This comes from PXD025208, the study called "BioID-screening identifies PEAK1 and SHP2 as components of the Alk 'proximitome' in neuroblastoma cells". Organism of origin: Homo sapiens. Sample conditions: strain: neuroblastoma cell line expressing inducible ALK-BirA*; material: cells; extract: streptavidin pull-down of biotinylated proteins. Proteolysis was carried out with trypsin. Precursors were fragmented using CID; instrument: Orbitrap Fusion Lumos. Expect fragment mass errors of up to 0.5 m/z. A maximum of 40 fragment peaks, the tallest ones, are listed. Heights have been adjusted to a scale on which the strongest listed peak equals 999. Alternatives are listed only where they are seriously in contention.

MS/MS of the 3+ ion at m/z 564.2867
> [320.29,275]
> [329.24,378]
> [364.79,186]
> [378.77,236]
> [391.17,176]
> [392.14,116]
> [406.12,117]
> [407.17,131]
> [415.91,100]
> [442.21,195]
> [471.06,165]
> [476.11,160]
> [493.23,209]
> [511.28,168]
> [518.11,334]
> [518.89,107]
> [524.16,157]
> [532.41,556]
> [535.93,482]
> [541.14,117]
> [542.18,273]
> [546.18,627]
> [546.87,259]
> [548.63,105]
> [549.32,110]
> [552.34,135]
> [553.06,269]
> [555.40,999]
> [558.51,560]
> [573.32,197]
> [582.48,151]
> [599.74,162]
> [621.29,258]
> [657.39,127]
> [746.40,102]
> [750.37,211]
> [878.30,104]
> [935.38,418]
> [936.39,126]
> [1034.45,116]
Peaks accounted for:
y4 406.12
y5 +S 493.23
y6 +Q 621.29
y7 +E 750.37
y8 +Q 878.30
y9 +G 935.38
y10 +V 1034.45
y10++ 518.11
b1 +(+304.21)-H 442.21
b3 +SQ 657.39
b3++ 329.24
b4++ +V 378.77
b5++ +G 407.17
b7++ +QE 535.93
b8++ +Q 599.74
b2-H2O 511.28
precursor-H2O+++ 558.51
y9 iso1 936.39
Match: (+304.21)-HSQVGQEQSSGSR
Chance of being right: 99%
Precursor mass error: +1.6 ppm
Explained intensity: 45%
Bonds covered: 8 of 12
Taxon: Homo sapiens